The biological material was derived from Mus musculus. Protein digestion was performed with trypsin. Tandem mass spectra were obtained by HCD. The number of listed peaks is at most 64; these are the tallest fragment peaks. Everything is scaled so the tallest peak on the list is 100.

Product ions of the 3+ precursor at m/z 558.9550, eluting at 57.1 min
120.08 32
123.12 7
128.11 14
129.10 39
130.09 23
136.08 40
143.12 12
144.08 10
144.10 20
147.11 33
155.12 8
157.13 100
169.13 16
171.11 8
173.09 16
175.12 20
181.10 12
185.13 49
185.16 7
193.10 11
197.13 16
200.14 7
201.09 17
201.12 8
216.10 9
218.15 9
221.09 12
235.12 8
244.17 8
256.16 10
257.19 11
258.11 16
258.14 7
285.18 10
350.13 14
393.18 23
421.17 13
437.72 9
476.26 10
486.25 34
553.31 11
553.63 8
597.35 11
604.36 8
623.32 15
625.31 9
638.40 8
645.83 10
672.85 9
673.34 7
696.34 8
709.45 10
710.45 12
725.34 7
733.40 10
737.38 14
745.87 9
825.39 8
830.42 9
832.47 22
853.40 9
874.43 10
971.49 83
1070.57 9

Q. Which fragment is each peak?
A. y1-H2O at 129.10 | y1-NH3 at 130.09 | Y immonium at 136.08 | y1 at 147.11 | a2 at 157.13 | VP-CO internal at 169.13 | AE-CO internal at 173.09 | b2 at 185.13 | GY-CO internal at 193.10 | VP internal at 197.13 | AE internal at 201.09 | GY internal at 221.09 | PH internal at 235.12 | b3 at 256.16 | AEG internal at 258.11 | y2-H2O at 258.14 | EGY internal at 350.13 | y7 2+ at 437.72 | y8 2+ at 486.25 | PHNYL internal at 625.31 | y11 2+ at 645.83 | PHNYLA internal at 696.34 | y6 at 737.38 | y13 2+ at 745.87 | y7 at 874.43 | y8 at 971.49 | y9 at 1070.57

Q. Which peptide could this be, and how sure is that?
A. ALAEGYVPHNYLAEK (confident, 99%)